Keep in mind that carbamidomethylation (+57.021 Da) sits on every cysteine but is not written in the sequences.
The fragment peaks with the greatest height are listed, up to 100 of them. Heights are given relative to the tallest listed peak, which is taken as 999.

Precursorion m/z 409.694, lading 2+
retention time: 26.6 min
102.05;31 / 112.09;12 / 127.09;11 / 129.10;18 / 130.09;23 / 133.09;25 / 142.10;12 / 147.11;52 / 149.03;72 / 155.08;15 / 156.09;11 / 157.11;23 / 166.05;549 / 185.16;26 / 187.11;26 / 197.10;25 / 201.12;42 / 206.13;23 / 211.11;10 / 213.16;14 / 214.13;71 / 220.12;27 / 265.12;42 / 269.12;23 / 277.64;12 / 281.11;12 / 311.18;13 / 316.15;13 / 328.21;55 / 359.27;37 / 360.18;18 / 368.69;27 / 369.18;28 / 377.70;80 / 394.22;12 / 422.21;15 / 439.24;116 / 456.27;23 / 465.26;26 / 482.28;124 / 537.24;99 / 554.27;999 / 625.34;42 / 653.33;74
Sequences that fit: {"RGPQDVM[+15.9949]": "very strong"}
PTMs: oxidation on M7; Explained intensity: 77%; Precursor neutral mass: 817.373 Da
Labelled peaks: 166.05 -> y1 | 265.12 -> y2 | 214.13 -> b2 | 311.18 -> b3 | 439.24 -> b4 | 220.12 -> b4²⁺ | 554.27 -> b5 | 277.64 -> b5²⁺ | 653.33 -> b6 | 102.05 -> y1-CH4SO | 201.12 -> y2-CH4SO | 316.15 -> y3-CH4SO | 197.10 -> b2-NH3 | 422.21 -> b4-NH3 | 537.24 -> b5-NH3 | 269.12 -> b5-NH3²⁺ | 625.34 -> a6 | 377.70 -> parent-CH4SO²⁺ | 127.09 -> internal GP-CO | 155.08 -> internal GP | 112.09 -> imm R-NH3

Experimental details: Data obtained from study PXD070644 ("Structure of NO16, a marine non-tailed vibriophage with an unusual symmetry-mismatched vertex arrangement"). Organisms in this study: Vibrio anguillarum and Elsinorevirus NO16. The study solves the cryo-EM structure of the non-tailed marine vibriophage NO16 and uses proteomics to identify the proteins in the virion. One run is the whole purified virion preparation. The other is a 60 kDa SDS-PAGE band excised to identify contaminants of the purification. The proteins were cleaved with trypsin. The instrument was Orbitrap Exploris 240, and the fragmentation method was HCD.